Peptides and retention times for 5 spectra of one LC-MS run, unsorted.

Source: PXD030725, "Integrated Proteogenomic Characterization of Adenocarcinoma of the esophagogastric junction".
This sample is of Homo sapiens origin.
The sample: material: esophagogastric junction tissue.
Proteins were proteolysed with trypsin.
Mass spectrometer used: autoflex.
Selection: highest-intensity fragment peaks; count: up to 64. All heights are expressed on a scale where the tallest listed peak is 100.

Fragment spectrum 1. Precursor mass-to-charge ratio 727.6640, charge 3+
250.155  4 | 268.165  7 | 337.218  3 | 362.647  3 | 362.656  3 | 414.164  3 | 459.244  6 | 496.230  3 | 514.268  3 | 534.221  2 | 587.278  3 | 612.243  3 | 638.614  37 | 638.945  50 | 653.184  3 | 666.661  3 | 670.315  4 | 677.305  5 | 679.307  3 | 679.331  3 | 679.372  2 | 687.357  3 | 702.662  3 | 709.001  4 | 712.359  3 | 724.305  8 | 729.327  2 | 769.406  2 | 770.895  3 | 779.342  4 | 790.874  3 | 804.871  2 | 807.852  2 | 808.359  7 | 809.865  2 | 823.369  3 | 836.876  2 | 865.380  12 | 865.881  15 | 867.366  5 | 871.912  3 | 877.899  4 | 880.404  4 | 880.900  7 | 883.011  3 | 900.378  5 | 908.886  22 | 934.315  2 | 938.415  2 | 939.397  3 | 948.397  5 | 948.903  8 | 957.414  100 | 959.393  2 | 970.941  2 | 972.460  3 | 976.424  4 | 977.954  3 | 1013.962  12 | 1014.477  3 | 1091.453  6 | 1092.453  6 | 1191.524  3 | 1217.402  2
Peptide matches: {"GPLPSN(deam)GVMHVDEC(cam)VEFHR": 0.90}
Interpreted peaks: y3 = 459.24 | y5 = 687.36 | y7 = 976.42 | y8 = 1091.45 | y12^2 = 779.34 | y13^2 = 807.85 | y14^2 = 865.38 | y15^2 = 908.89 | y16^2 = 957.41 | y16^3 = 638.61 | y17^2 = 1013.96 | b3 = 268.17 | b10^2 = 496.23 | y7-NH3 = 959.39 | y15-NH3^2 = 900.38 | y16-H2O^2 = 948.40 | y16-NH3^2 = 948.90 | b3-H2O = 250.16 | y16^3 13C = 638.95 | y14^2 13C = 865.88 | y8 13C = 1092.45
RT (min): 46.9

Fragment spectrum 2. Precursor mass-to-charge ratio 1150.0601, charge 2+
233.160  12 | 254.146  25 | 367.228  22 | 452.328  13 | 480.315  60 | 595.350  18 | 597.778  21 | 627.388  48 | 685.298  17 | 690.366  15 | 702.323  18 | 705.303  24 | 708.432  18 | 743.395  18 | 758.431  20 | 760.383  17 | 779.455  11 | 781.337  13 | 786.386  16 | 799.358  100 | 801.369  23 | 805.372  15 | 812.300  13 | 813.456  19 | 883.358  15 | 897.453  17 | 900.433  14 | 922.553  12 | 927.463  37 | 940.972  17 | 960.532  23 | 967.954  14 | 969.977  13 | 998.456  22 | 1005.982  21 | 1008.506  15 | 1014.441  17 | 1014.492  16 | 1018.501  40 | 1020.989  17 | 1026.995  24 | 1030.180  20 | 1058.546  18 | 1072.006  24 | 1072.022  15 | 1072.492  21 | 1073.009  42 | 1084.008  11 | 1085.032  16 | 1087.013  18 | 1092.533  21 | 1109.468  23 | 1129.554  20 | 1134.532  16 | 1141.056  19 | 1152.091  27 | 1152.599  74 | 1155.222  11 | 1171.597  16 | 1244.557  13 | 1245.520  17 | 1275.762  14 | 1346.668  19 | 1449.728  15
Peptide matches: {"GVPIIFADELDDSKPPPSSSMP": 0.99}
Interpreted peaks: y7 = 702.32 | y8 = 799.36 | y9 = 927.46 | y10 = 1014.49 | y12 = 1244.56 | y15^2 = 801.37 | y20^2 = 1072.02 | b3 = 254.15 | b4 = 367.23 | b5 = 480.32 | b6 = 627.39 | b8 = 813.46 | b20^2 = 1027.00 | b21^2 = 1092.53 | b11-H2O = 1152.60 | b20-NH3^2 = 1018.50 | b21-NH3^2 = 1084.01 | precursor-H2O^2 = 1141.06
RT (min): 76.0

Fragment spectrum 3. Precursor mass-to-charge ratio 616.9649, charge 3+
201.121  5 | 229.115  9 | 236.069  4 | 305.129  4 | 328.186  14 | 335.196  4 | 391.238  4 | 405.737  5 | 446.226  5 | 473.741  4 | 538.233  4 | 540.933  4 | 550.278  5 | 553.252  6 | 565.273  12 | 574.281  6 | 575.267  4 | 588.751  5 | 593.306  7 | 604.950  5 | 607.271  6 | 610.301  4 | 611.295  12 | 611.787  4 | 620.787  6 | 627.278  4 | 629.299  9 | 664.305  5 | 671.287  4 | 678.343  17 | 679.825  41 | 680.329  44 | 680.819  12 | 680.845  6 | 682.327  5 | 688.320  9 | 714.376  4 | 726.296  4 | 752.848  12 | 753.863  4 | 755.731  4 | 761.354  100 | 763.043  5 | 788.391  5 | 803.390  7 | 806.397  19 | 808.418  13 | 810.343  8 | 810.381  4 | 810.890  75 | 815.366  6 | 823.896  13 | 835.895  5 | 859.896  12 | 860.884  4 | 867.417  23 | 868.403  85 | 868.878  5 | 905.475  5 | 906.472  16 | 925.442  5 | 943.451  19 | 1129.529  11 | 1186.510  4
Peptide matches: {"LDVYTQWHQQSQSTK": 0.99}
Interpreted peaks: y3 = 335.20 | y5 = 550.28 | y6 = 678.34 | y7 = 806.40 | y8 = 943.45 | y9 = 1129.53 | y9^2 = 565.27 | y10^2 = 629.30 | y11^2 = 679.83 | y12^2 = 761.35 | y13^2 = 810.89 | y14^2 = 868.40 | b2 = 229.12 | b3 = 328.19 | y4-NH3 = 446.23 | y7-H2O = 788.39 | y8-H2O = 925.44 | y10-NH3^2 = 620.79 | y12-NH3^2 = 752.85 | y14-NH3^2 = 859.90 | b5-H2O = 574.28 | a2 = 201.12 | precursor-NH3^3 = 611.30 | internal TQWH = 553.25 | y11^2 13C = 680.33
RT (min): 30.2

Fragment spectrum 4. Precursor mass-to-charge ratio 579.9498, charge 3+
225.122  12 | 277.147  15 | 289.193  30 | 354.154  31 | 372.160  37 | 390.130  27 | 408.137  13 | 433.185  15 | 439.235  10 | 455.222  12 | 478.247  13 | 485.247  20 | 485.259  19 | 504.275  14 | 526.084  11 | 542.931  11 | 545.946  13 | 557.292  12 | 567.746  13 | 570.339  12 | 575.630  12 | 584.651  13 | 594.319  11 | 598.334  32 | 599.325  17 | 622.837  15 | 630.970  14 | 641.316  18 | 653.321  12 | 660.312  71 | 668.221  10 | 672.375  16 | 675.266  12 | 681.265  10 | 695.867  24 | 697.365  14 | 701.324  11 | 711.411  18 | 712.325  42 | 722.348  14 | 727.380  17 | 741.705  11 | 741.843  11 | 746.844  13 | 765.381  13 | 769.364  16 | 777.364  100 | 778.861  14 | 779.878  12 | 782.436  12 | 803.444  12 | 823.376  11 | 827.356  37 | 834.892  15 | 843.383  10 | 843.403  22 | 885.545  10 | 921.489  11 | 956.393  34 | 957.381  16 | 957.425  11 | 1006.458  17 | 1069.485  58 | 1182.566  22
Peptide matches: {"AIAYHLLEDYEMAAK": 0.99}
Interpreted peaks: y3 = 289.19 | y6 = 712.33 | y7 = 827.36 | y8 = 956.39 | y9 = 1069.49 | y10 = 1182.57 | y11^2 = 660.31 | y12^2 = 741.84 | y13^2 = 777.36 | b7 = 782.44 | internal EDY-H2O = 390.13 | internal EDY = 408.14 | internal IAYH = 485.25
RT (min): 56.3

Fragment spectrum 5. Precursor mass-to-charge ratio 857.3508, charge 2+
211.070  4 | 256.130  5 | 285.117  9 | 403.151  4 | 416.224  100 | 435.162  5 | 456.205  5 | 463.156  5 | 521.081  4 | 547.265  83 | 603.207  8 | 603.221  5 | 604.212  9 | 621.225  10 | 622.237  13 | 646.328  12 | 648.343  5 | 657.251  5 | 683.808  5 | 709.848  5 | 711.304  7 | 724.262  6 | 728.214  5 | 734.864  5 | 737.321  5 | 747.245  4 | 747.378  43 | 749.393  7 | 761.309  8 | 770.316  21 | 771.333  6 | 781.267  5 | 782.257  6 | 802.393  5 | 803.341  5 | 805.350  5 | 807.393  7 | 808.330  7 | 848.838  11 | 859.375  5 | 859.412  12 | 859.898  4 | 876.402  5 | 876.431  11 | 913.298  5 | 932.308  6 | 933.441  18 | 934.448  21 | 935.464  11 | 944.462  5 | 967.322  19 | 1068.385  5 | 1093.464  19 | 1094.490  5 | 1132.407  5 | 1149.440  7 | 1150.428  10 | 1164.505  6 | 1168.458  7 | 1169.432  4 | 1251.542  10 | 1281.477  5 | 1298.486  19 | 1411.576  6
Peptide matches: {"SSQC(cam)SAC(cam)GETVMPGSR": 0.99}
Interpreted peaks: y4 = 416.22 | y5 = 547.27 | y6 = 646.33 | y7 = 747.38 | y8 = 876.43 | y9 = 933.44 | y10 = 1093.46 | y11 = 1164.51 | y12 = 1251.54 | y13 = 1411.58 | y14^2 = 770.32 | b4 = 463.16 | b6 = 621.23 | b7 = 781.27 | b9 = 967.32 | b10 = 1068.39 | b12 = 1298.49 | y8-NH3 = 859.41 | y14-H2O^2 = 761.31 | b3-H2O = 285.12 | b6-H2O = 603.22 | b6-NH3 = 604.21 | b11-H2O = 1149.44 | b11-NH3 = 1150.43 | b12-NH3 = 1281.48 | a4 = 435.16 | precursor-NH3^2 = 848.84 | y9 13C = 934.45
RT (min): 17.3